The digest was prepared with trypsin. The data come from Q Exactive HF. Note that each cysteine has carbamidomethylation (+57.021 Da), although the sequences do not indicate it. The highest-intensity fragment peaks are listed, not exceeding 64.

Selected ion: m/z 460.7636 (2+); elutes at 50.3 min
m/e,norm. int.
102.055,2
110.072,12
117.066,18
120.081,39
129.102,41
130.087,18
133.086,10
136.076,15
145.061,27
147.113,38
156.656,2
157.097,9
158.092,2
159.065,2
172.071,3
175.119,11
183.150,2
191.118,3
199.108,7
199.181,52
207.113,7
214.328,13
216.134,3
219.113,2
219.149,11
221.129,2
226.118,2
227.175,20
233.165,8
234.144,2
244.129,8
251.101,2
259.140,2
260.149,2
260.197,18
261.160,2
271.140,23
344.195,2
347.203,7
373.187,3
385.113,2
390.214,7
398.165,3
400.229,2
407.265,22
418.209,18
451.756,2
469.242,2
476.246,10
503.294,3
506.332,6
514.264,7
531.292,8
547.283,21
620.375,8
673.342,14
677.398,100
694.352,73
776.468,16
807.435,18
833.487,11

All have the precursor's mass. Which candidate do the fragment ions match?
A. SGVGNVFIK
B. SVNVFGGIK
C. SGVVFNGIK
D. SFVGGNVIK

Select A (SGVGNVFIK).

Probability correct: 99%
Ion assignments:
  147.113 y1 +K
  260.197 y2 +I
  407.265 y3 +F
  506.332 y4 +V
  620.375 y5 +N
  677.398 y6 +G
  776.468 y7 +V
  833.487 y8 +G
  145.061 b2 +SG
  244.129 b3 +V
  514.264 b6 +GNV
  129.102 y1-H2O
  130.087 y1-NH3
  226.118 b3-H2O
  398.165 b5-NH3
  117.066 a2
  216.134 a3
  451.756 precursor-H2O^2
  157.097 GV internal
  172.071 GN internal
  233.165 FI-CO internal
  261.160 FI internal
  271.140 VGN internal
  418.209 GNVF internal
  120.081 immonium F